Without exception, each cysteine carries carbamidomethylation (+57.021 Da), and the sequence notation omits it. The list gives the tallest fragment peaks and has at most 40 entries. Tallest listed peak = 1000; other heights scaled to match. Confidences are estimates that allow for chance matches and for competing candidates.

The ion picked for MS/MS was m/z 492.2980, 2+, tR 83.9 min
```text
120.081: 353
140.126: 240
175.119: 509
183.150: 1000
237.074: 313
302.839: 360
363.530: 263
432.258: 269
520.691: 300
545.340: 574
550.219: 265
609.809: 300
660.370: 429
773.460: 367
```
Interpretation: PILDIGLSR
Confidence: near certain
Chemical formula: C44H78N12O13 | Calculated monoisotopic mass: 982.5811 Da | Cleavages seen: 5 of 8 | Protein: Oxidoreductase, Fe-S subunit (PMI0070, B4EU07) | Residues: 8-16 | Protein's organism: Proteus mirabilis | Measured neutral mass: 982.581 Da
Annotated peaks: {"175.12": "y1", "432.26": "y4", "545.34": "y5", "660.37": "y6", "773.46": "y7", "183.15": "a2"}

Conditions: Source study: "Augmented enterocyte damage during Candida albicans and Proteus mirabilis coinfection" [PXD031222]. The study covers Candida albicans and Proteus mirabilis HI4320. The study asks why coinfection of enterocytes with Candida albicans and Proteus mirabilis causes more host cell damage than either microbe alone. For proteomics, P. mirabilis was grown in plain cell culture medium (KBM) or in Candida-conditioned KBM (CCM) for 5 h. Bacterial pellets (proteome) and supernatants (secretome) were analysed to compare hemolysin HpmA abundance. The sample: strain: HI4320; medium: KBM cell culture medium; treatment: none (unconditioned medium); time: 5 h. Digestion: trypsin. The instrument used was Q Exactive HF.